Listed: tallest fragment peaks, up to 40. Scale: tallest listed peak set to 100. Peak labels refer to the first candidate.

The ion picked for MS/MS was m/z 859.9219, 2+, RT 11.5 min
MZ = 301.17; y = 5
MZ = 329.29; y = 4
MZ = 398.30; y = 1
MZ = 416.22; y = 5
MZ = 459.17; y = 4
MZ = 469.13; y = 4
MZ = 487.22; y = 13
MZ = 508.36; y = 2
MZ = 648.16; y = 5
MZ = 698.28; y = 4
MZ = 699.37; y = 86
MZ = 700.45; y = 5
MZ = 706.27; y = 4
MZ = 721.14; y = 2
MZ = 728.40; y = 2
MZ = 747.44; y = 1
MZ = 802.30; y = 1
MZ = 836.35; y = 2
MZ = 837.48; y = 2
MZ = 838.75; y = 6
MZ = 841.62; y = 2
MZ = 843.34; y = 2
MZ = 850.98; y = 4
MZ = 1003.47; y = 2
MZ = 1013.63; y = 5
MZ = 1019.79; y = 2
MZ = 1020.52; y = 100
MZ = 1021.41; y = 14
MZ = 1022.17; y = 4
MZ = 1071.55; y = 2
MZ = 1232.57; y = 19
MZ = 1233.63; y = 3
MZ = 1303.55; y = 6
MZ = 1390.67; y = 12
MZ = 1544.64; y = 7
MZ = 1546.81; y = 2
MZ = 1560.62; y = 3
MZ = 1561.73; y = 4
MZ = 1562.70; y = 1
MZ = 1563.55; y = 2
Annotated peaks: 508.36: y4, 706.27: y6 +PT, 1020.52: y9 +GPC(cam), 1232.57: y11 +PD, 1303.55: y12 +A, 1390.67: y13 +S, 329.29: b1 +(tmt)-V, 416.22: b2 +S, 487.22: b3 +A, 699.37: b5 +PD, 1013.63: b8 +GPC(cam), 1544.64: b13, 1003.47: y9-NH3, 398.30: b2-H2O, 469.13: b3-H2O, 301.17: a1, 459.17: a3, 728.40: a6, 850.98: parent-H2O²⁺, 700.45: b5 M+1, 1021.41: y9 M+1, 1233.63: y11 M+1
Interpretation: (tmt)-VSAPDGPC(cam)PTGFER
Estimated probability: 99%
Modified residues: a TMT 6/10/11-plex tag on the N-terminus and carbamidomethylation on C8
Molecular formula: C71[13C]4H116N19[15N]O24S
Calculated monoisotopic mass: 1717.8297 Da
Intensity explained: 86%
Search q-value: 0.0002
Source protein: Latent-transforming growth factor beta-binding protein 4 (LTBP4, Q8N2S1)
Residues whose order the peaks leave open: P4-D5, G6-C8, P9-T10, G11-E13

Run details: The sample is from Homo sapiens. The protease used was trypsin. Fragment spectra were generated by CID and measured on Orbitrap Fusion. Low-resolution MS/MS; allow 0.5 m/z on fragment masses.